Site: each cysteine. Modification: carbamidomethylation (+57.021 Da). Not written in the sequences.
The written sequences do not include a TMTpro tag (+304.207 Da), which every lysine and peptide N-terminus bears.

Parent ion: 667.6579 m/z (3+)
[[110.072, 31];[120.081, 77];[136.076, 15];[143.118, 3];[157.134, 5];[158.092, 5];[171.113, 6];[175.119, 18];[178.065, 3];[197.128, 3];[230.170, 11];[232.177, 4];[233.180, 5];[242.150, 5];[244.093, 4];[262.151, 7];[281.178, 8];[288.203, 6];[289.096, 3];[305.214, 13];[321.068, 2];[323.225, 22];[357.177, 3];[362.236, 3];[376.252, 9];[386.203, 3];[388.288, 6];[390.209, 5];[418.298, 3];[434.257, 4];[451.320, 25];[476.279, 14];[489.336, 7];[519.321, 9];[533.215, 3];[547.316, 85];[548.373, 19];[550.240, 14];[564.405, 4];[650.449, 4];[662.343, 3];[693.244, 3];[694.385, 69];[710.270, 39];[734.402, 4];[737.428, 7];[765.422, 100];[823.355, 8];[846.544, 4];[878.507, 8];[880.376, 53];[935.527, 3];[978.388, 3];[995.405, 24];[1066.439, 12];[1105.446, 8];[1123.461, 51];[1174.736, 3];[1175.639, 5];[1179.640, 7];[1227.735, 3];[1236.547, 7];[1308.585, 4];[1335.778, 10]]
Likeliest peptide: GNAFAIGADGLCCQSR
Estimated confidence: firm
Alternative assignments: none close
Modified residues: only the fixed ones
Calculated monoisotopic mass: 1999.9529 Da
Precursor error: -0.5 ppm
Share of listed intensity explained: 74%
Source protein: ATP-dependent RNA helicase (DDX1, A0A9F2KWI1)
Position in protein: 99-114
Residues the ladder does not order: none
Identified fragments:
120.081: F immonium
143.118: IG-CO internal
158.092: y1-NH3
171.113: IG internal
175.119: y1
242.150: AIG internal
244.093: GAD internal
262.151: y2
289.096: CQ internal
305.214: tag ion
321.068: CC internal
357.177: IGAD internal
362.236: b1
390.209: y3
476.279: b2
519.321: a3
533.215: y4-NH3
547.316: b3
550.240: y4
693.244: y5-NH3
694.385: b4
710.270: y5
737.428: a5
765.422: b5
823.355: y6
878.507: b6
880.376: y7
935.527: b7
995.405: y8
1066.439: y9
1105.446: y10-H2O
1123.461: y10
1236.547: y11

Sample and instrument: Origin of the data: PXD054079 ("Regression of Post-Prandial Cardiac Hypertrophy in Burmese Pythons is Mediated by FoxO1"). The sample analysed here came from Python bivittatus. Sample conditions: material: heart ventricle tissue; mixed: pooled feeding timepoints (TMT multiplex). The protease used was trypsin. The peptides were measured on Q Exactive HF-X. These are deconvoluted peaks, so an ion of higher charge, the precursor included, can appear at its 1+ m/z.